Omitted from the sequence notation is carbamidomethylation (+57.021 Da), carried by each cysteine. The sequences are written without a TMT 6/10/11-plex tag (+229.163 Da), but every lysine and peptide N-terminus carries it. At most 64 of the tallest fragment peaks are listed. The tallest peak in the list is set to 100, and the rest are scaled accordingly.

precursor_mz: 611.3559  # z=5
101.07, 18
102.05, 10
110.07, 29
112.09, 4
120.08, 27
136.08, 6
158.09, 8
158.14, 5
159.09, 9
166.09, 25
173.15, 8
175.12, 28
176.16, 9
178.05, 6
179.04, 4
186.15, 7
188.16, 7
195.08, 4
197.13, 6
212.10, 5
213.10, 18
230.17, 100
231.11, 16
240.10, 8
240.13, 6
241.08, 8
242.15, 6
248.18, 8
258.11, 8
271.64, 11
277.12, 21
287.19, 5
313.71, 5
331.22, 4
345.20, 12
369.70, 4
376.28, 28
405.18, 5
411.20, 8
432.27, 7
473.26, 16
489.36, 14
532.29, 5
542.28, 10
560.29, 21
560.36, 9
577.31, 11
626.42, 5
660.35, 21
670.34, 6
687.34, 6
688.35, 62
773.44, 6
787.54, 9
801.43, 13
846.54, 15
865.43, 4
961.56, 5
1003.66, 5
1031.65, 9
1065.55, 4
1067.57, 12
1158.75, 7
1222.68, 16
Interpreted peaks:
- 175.12: y1 +R
- 846.54: y5
- 961.56: y6 +D
- 331.22: b1 +T
- 432.27: b2 +T
- 1031.65: b5 +IKE
- 158.09: y1-NH3
- 773.44: y9-NH3++
- 1067.57: y14-NH3++
- 1003.66: a5
- 101.07: immonium Q
- 102.05: immonium E
- 112.09: immonium R-NH3
- 230.17: whole tag
Best match: TTIKEISMQKEDDSKNLR - 90%
Mods: only the fixed ones
Calculated mass: 3051.7410 Da
Explained intensity: 29%
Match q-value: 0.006
Protein match: Desmoplakin (DSP, P15924)
Position in protein: 1219-1236
Species: Homo sapiens
Precursor neutral mass: 3051.743 Da
Order not shown by the fragments: I3-E5, I6-D12, S14-L17

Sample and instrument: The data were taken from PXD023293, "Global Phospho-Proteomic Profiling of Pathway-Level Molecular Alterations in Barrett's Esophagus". The biological source of the sample is Homo sapiens. Sample conditions: material: esophageal biopsy; multiplexed: Barrett's esophagus, paired adjacent normal and non-Barrett's control biopsies. Digest: trypsin. Instrument of acquisition: Q Exactive HF-X. The peak lists were processed by MaxQuant, which moves fragments of known charge to their 1+ m/z.